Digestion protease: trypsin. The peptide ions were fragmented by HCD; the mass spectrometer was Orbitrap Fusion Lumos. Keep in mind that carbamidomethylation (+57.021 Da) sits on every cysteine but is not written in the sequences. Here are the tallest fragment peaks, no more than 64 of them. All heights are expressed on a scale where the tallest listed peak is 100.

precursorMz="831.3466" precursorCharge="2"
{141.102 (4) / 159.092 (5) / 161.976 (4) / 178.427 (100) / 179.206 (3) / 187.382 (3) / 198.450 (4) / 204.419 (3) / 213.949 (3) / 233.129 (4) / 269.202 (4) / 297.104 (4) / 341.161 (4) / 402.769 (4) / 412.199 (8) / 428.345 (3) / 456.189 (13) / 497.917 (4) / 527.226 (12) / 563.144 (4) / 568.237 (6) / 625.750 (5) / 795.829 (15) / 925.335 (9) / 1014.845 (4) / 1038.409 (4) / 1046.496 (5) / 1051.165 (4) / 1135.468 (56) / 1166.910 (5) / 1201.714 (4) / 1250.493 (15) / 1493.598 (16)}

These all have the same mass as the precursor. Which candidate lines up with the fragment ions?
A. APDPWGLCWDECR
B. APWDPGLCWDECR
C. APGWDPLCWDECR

Select C (APGWDPLCWDECR). Matched b and y ion counts: 4 for A, 4 for B and 10 for C.

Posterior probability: 0.99
What each peak is:
1135.47 → y8
1493.60 → y11
1250.49 → y9
795.83 → y12^2
456.19 → internal PGWD
527.23 → b5
925.34 → y6
412.20 → b4
568.24 → y8^2
159.09 → Imm-W
625.75 → y9^2
341.16 → internal PGW
1038.41 → y7
141.10 → a2